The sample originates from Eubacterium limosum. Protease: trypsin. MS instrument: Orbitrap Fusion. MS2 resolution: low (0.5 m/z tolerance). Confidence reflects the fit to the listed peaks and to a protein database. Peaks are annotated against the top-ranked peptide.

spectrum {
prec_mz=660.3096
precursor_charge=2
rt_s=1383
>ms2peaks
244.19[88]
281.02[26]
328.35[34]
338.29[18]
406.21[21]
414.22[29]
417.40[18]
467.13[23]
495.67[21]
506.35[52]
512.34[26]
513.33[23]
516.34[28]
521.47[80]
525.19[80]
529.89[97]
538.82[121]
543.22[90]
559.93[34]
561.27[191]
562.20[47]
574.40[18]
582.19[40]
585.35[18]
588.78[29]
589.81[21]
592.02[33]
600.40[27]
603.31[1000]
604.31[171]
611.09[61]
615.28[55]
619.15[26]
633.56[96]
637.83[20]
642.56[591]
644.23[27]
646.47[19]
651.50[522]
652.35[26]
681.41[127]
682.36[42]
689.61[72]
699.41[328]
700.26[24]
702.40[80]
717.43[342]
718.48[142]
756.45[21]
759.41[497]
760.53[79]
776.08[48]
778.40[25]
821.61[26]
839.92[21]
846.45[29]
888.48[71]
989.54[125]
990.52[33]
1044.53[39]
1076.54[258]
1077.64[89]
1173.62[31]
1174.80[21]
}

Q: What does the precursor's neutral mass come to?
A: Take the m/z, subtract 1.00728, multiply what remains by 2, and you get 1318.605 Da.

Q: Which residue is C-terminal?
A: Residue: lysine (K).

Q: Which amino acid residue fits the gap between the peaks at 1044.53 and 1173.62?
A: The spacing of 129.09 matches glutamate (E), whose residue mass is 129.04.

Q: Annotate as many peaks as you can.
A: {"506.35": "y4", "603.31": "y5 +P", "702.40": "y6 +V", "759.41": "y7 +G", "888.48": "y8 +E", "989.54": "y9 +T", "1076.54": "y10 +S", "538.82": "y10^2", "244.19": "b2 +GW", "561.27": "b5 +STE", "717.43": "b7 +GV", "1044.53": "b10 +PTE", "1173.62": "b11 +E", "585.35": "y5-H2O", "529.89": "y10-H2O^2", "414.22": "b4-H2O", "543.22": "b5-H2O", "600.40": "b6-H2O", "699.41": "b7-H2O", "651.50": "p-H2O^2", "562.20": "b5 M+1", "604.31": "y5 M+1", "700.26": "b7-H2O M+1", "718.48": "b7 M+1", "760.53": "y7 M+1", "990.52": "y9 M+1", "1077.64": "y10 M+1", "1174.80": "b11 M+1"}

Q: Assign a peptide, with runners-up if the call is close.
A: GWSTEGVPTEEK (prob. 99%)

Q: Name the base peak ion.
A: m/z 603.31 = y5; the last 5 residues (PTEEK), charge 1+.

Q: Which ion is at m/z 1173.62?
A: The peak at m/z 1173.62 belongs to b11, i.e. the first 11 residues (GWSTEGVPTEE), charge 1+.

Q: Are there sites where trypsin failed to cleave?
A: No.